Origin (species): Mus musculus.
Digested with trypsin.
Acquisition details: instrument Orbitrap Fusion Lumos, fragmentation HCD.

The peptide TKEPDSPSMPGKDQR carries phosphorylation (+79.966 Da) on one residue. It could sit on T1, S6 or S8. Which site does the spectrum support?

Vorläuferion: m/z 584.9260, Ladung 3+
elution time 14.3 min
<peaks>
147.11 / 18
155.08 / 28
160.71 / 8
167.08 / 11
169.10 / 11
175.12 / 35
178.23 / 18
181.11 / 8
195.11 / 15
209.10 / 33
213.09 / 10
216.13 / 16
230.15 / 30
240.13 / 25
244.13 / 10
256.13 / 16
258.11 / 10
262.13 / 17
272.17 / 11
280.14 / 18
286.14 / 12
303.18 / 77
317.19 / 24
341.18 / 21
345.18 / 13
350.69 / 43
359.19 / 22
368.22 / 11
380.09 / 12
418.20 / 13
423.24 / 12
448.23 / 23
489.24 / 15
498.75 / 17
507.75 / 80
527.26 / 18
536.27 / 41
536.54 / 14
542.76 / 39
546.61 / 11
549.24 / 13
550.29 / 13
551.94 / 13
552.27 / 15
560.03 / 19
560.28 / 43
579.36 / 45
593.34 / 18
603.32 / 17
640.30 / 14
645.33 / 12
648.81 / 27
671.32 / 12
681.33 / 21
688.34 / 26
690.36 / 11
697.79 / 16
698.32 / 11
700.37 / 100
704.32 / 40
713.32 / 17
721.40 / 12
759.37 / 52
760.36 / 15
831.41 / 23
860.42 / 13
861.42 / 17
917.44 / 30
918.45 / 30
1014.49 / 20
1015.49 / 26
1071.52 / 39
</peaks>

There is a fit between y8 at 918.45 and y9 at 1015.49 and S6, and none between y8 at 918.45 and y9 at 1015.49 and S8. S6 accounts for b2 at 230.15, b3 at 359.19 and y12^2 at 697.79, which T1 cannot do. It is on S6, making the peptide TKEPDS[Phospho]PSMPGKDQR.

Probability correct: 99%
What each peak is: y1 (175.12) | y2 (303.18) | y3 (418.20) | y5 (603.32) | y6 (700.37) | y6^2 (350.69) | y7 (831.41) | y8 (918.45) | y9 (1015.49) | y12^2 (697.79) | b2 (230.15) | b3 (359.19) | b5^2 (286.14) | y10-H3PO4^2 (542.76) | y12-H3PO4^2 (648.81) | y13-H3PO4^2 (713.32) | b3-H2O (341.18) | precursor-H3PO4^3 (552.27) | internal PDS[Phospho] (380.09)